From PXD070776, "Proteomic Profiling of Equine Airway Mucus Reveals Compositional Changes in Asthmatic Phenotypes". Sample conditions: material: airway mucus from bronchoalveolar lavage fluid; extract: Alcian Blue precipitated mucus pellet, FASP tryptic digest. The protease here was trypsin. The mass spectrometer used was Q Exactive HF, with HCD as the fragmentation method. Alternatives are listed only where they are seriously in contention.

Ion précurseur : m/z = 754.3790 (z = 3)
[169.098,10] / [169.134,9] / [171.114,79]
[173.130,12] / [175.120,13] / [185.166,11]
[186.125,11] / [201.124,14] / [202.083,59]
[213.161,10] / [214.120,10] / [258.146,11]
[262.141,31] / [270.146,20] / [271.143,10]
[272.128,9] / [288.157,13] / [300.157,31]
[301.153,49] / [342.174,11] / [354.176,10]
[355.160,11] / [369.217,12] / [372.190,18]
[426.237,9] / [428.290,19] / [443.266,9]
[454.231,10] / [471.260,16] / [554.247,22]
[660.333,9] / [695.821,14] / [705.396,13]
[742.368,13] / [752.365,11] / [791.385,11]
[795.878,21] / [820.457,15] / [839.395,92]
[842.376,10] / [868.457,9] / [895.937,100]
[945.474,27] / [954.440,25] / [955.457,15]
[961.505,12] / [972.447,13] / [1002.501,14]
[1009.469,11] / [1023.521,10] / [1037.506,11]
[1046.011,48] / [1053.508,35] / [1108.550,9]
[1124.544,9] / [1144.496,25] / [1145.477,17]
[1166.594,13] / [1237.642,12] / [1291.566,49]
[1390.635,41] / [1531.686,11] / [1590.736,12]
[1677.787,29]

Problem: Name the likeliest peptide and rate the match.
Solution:
1. AVSNVISSIVFGDRFDYEDK (confidence 99%)

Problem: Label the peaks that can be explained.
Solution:
171.114,b2
173.130,IS-CO internal
185.166,VI-CO internal
186.125,NV-CO internal
201.124,IS internal
202.083,SN internal
213.161,VI internal
214.120,NV internal
258.146,b3
262.141,y2
270.146,ISS-H2O internal
288.157,ISS internal
301.153,VSN internal
354.176,b4-H2O
355.160,b4-NH3
372.190,b4
443.266,a5
454.231,b5-NH3
471.260,b5
554.247,y4
695.821,y11^2+
752.365,y12^2+
795.878,y13^2+
839.395,y14^2+
895.937,y15^2+
945.474,y16^2+
954.440,y7-H2O
972.447,y7
1002.501,y17^2+
1037.506,y18-NH3^2+
1046.011,y18^2+
1144.496,y9
1291.566,y10
1390.635,y11
1677.787,y14

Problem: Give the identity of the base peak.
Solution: Assignment for m/z 895.937: y15^2+, i.e. the last 15 residues (ISSIVFGDRFDYEDK), charge 2+.

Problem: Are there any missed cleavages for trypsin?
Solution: It contains 1, located after R14.

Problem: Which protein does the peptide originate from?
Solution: Cytochrome P450 family 2 subfamily A member 13 (LOC100146413, A0A3Q2HJW9), residues 221 to 240.